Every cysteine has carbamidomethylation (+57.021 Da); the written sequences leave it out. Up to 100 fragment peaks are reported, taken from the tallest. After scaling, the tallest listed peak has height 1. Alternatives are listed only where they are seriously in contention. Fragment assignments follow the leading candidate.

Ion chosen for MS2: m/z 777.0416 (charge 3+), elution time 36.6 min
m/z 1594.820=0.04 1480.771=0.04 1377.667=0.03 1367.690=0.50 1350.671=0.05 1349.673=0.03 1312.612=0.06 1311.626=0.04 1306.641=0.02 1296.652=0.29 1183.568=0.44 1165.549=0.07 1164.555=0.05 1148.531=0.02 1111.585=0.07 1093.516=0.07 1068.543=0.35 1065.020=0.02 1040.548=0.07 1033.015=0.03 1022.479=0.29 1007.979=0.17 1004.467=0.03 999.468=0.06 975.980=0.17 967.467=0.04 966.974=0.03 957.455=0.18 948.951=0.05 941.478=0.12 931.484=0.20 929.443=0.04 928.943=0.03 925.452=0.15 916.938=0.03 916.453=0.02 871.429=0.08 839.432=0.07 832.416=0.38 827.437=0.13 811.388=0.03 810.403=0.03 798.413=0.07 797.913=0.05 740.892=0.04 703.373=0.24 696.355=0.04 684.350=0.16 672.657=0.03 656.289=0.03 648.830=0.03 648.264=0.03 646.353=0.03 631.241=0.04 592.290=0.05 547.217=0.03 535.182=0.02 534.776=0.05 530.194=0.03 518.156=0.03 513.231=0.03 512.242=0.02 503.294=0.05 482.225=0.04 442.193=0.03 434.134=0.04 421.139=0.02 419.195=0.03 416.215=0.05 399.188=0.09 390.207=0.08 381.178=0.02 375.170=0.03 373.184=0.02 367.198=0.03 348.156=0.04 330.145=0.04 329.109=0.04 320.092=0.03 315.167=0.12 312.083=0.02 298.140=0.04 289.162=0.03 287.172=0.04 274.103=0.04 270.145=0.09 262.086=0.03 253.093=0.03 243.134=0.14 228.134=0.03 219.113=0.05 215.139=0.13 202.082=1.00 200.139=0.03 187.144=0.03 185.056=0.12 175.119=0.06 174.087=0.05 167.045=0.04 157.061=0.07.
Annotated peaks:
a2 174.087
y1 175.119
b2-NH3 185.056
internal IT-CO 187.144
internal NI-CO 200.139
b2 202.082
internal IT 215.139
internal NI 228.134
internal DH 253.093
internal M(ox)N 262.086
internal TGD 274.103
a3 287.172
y2 289.162
b3-NH3 298.140
b3 315.167
internal GDM(ox) 320.092
y3-NH3 373.184
internal M(ox)NI 375.170
y3 390.207
b4-NH3 399.188
b4 416.215
internal TGDM(ox) 421.139
internal GDM(ox)N 434.134
y4 503.294
y9^2+ 534.776
y10^2+ 592.290
y5 646.353
y11^2+ 648.830
y12^2+ 684.350
y6 703.373
y13^2+ 740.892
y14^2+ 797.913
y14^2+ M+1 798.413
y7 832.416
y15-CH4SO^2+ 839.432
y15^2+ 871.429
y17-CH4SO^2+ 925.452
y16^2+ 928.943
y16^2+ M+1 929.443
y8 931.484
y17-NH3^2+ 948.951
y17^2+ 957.455
y18-CH4SO^2+ 975.980
y18-NH3^2+ 999.468
y18^2+ 1007.979
y9 1068.543
y10 1183.568
y11 1296.652
y12-H2O 1349.673
y12-NH3 1350.671
y12 1367.690
y13 1480.771
y14 1594.820
Peptide: SNITGDM(ox)NIAIDHVEGE(me)LTNR
P(correct): 90%
Modifications: oxidation on M7 and methylation on E17
Chemical formula: C95H157N29O37S
Calculated monoisotopic mass: 2328.1016 Da
Cleavages seen: 19 of 20
Protein match: T9SS type A sorting domain-containing protein (Fjoh_3108, A5FF99)
Location: 131-151
Protein's organism: Flavobacterium johnsoniae
Precursor neutral mass: 2328.103 Da

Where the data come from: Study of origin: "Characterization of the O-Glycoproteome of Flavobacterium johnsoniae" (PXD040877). Sample: Flavobacterium johnsoniae UW101. Experimental condition: strain: UW101; extract: SDS-PAGE gel bands, trypsin digest. Protease used: trypsin. The mass spectrometer was Orbitrap Fusion Lumos.